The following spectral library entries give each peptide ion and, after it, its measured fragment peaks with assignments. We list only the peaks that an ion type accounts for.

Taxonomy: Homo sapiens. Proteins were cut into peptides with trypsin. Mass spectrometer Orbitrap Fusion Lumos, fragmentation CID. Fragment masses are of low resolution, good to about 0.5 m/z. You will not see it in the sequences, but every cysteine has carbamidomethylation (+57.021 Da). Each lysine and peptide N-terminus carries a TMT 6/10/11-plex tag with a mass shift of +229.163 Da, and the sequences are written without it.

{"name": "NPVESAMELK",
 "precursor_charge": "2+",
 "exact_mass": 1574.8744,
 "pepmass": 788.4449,
 "mz_values": [316.30, 344.28, 376.39, 489.47, 540.40, 618.48, 669.49, 749.57, 756.55, 779.81, 820.58, 827.57, 907.68, 958.62, 1019.71, 1036.66, 1087.65, 1200.70, 1232.79, 1233.79],
 "intensity_values": [86, 373, 225, 248, 109, 129, 298, 161, 922, 309, 131, 120, 380, 103, 107, 233, 258, 221, 999, 113],
 "ion": ["a1", "b1", "y1", "y2", "b3", "y3", "b4", "y4", "b5", "prec-H2O(2+)", "y5", "b6", "y6", "b7", "y7-NH3", "y7", "b8", "b9", "y9", "y9 isotope"]}
Conf.: 99%

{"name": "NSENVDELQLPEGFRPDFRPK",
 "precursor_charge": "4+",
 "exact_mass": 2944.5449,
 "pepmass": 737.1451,
 "mz_values": [388.91, 473.38, 674.42, 773.53, 776.59, 787.98, 799.50, 844.56, 888.52, 889.54, 1017.64, 1018.53, 1085.95],
 "intensity_values": [754, 110, 35, 32, 24, 105, 33, 35, 48, 24, 67, 31, 999],
 "ion": ["y4(2+)", "y2", "b4", "b5", "y4", "y11(2+)", "b12(2+)", "y12(2+)", "b6", "b6 isotope", "b7", "b7 isotope", "b17(2+)"]}
Conf.: 99%

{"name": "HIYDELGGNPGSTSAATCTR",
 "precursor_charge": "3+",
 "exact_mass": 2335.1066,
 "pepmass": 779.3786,
 "mz_values": [436.24, 444.41, 501.03, 529.60, 537.25, 555.04, 558.04, 608.33, 609.43, 615.17, 679.40, 692.26, 735.74, 766.46, 829.83, 865.41, 867.43, 868.46, 887.57, 954.52, 1000.64, 1108.55, 1109.59, 1228.69],
 "intensity_values": [112, 105, 133, 126, 331, 947, 148, 273, 94, 999, 215, 229, 212, 183, 106, 128, 140, 95, 104, 100, 109, 419, 331, 344],
 "ion": ["y3", "b5(2+)", "b6(2+)", "b7(2+)", "y4", "y11(2+)", "b8(2+)", "y5", "y5 isotope", "b9(2+)", "y6", "b11(2+)", "b12(2+)", "y7", "b14(2+)", "b15(2+)", "y8", "y8 isotope", "b5", "y9", "b6", "y11", "y11 isotope", "b9"]}
Conf.: 99%

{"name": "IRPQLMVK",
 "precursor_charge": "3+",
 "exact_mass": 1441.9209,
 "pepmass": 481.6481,
 "mz_values": [376.40, 419.34, 457.43, 472.83, 475.46, 476.40, 499.42, 534.35, 551.03, 606.48, 707.50, 719.57, 820.61, 1067.79],
 "intensity_values": [935, 167, 133, 220, 999, 106, 100, 253, 101, 889, 446, 237, 260, 105],
 "ion": ["y1", "b5(2+)", "y2-H2O", "y6(2+)", "y2", "y2 isotope", "b2", "b7(2+)", "y7(2+)", "y3", "b4-NH3", "y4", "b5-NH3", "b7"]}
Conf.: 99%